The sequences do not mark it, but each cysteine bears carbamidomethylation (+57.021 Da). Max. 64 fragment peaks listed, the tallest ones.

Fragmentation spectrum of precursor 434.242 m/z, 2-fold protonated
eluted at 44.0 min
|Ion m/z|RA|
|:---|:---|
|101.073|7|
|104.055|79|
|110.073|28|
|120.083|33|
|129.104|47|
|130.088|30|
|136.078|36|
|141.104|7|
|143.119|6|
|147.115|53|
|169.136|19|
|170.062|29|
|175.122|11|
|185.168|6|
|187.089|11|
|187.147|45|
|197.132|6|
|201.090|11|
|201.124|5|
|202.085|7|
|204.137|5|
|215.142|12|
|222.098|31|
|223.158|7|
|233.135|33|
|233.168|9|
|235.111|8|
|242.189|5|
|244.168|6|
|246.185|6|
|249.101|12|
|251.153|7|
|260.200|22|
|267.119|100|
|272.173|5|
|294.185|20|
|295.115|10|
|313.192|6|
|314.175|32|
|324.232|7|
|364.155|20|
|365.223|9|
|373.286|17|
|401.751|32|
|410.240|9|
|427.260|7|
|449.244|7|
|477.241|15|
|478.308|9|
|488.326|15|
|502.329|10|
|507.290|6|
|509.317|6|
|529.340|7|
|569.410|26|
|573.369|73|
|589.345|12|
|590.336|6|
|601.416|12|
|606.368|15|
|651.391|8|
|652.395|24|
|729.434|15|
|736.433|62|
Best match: MYAELLK
Reliability: secure
Modifications: none
Elemental formula: C40H66N8O11S
Monoisotopic mass: 866.4572 Da
Intensity explained: 50%
Cleavages seen: 6 of 6
Observed mass: 866.469 Da
Stretches of unproven order: none
Assignments: imm. M = 104.055 | y1-H2O = 129.104 | y1-NH3 = 130.088 | imm. Y = 136.078 | y1 = 147.115 | y2-H2O = 242.189 | y2 = 260.200 | a2 = 267.119 | b2 = 295.115 | internal-AEL = 314.175 | internal-YAE = 364.155 | y3 = 373.286 | internal-AELL = 427.260 | internal-YAEL = 477.241 | y4 = 502.329 | y5 = 573.369 | y6 = 736.433

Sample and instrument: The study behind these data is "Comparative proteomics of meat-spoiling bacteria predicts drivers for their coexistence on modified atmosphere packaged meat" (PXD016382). Sample conditions: material: bacterial cells; medium: meat simulation medium; time: exponential growth phase. The digest was prepared with trypsin. Instrument: Q Exactive HF-X (fragmentation by HCD).